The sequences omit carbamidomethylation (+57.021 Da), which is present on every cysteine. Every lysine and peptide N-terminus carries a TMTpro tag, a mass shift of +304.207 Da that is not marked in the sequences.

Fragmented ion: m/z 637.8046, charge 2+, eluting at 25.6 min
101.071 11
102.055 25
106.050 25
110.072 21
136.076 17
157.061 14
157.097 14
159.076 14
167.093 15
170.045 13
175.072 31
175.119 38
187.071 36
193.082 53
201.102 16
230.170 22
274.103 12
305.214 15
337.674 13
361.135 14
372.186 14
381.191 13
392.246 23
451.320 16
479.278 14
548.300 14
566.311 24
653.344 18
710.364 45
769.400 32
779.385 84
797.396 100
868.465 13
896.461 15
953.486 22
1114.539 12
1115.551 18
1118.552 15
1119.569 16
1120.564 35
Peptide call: SSSSGSVGESS (confidence 99%)
Elemental formula: C43[13C]7H84N12[15N]2O24
Calculated monoisotopic mass: 1273.5958 Da
Error: -0.9 ppm
Share of listed intensity explained: 67%
Bonds covered: 10 of 10
Protein: Keratin, type I cytoskeletal 10 (KRT10, P13645)
Residues: 568-578
Protein's organism: Homo sapiens
Measured neutral mass: 1273.595 Da
Peaks accounted for:
101.071 11 ?
102.055 25 imm E
106.050 25 y(1)+
110.072 21 ?
136.076 17 ?
157.061 14 ?
157.097 14 VG internal
159.076 14 GE-CO internal
167.093 15 ?
170.045 13 ?
175.072 31 y(2)-H2O+
175.119 38 ?
187.071 36 GE internal
193.082 53 y(2)+
201.102 16 ?
230.170 22 ?
274.103 12 GES internal
305.214 15 tag ion
337.674 13 ?
361.135 14 y(4)-H2O+
372.186 14 ?
381.191 13 ?
392.246 23 b(1)+
451.320 16 ?
479.278 14 b(2)+
548.300 14 b(3)-H2O+
566.311 24 b(3)+
653.344 18 b(4)+
710.364 45 b(5)+
769.400 32 a(6)+
779.385 84 b(6)-H2O+
797.396 100 b(6)+
868.465 13 a(7)+
896.461 15 b(7)+
953.486 22 b(8)+
1114.539 12 ?
1115.551 18 ?
1118.552 15 ?
1119.569 16 ?
1120.564 35 ?

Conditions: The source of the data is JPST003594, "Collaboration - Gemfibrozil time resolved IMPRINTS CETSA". Sample species: Homo sapiens. Experimental condition: strain: PC3; fraction: 17. The digest was prepared with trypsin. The instrument was Q Exactive, and the fragmentation method was HCD.